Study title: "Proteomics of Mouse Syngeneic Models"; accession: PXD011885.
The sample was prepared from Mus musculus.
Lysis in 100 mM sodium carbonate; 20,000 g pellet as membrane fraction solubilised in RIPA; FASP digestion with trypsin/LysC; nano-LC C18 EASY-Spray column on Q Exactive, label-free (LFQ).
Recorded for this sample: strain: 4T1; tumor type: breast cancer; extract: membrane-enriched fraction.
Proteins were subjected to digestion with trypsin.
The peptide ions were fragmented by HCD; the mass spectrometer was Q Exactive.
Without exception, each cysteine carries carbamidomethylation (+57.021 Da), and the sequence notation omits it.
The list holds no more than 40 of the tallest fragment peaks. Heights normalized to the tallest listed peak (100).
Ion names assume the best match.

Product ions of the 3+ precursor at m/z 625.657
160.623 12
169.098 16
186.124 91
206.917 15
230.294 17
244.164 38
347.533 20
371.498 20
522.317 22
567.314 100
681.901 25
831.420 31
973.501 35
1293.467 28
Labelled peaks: 831.420 y6, 973.501 b10
Assignment: VAELSSTVDAAREELER (confidence 0.60)
Neutral mass: 1873.949 Da